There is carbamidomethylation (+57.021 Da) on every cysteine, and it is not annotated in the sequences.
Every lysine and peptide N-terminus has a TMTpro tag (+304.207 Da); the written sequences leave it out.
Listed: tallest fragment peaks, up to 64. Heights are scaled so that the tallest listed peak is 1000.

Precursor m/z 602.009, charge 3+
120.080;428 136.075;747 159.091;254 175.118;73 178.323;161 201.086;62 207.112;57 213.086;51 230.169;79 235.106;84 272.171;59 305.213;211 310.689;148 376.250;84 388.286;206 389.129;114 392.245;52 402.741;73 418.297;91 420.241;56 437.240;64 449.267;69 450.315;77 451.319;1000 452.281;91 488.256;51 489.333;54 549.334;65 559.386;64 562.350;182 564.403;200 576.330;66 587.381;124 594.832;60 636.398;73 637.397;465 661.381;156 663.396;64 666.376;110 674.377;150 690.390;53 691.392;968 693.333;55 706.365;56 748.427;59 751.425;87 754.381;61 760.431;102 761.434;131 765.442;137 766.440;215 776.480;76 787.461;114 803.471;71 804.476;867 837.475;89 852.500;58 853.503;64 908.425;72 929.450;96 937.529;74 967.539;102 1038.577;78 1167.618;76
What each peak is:
imm(Y) 136.075
imm(W) 159.091
int. AE 201.086
int. YA-CO 207.112
int. YA 235.106
intact tag 305.213
y2-NH3++ 310.689
b1 392.245
b2 449.267
y1 451.319
b3 562.350
y2 637.397
a4 663.396
b4 691.392
y3-H2O 748.427
y3 766.440
a5 776.480
b5 804.476
y4 837.475
b6 967.539
b7 1038.577
b8 1167.618
Peptide: SGLELYAEWK - 99%
Mods: only the fixed ones
Formula: C72[13C]14H132N14[15N]4O23
Monoisotopic mass: 1803.0064 Da
Intensity explained: 59%
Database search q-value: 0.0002
Source protein: DNA-directed RNA polymerase II subunit RPB1 (POLR2A, P24928)
Location: 194-203
Protein's organism: Homo sapiens
Neutral mass: 1803.005 Da
Residues whose order the peaks leave open: none

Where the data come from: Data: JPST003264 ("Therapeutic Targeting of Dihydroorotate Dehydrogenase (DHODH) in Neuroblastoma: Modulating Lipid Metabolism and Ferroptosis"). organism=Homo sapiens. Enzyme used for proteolysis: trypsin. The spectra come from Orbitrap Fusion Lumos, and fragmentation was by HCD.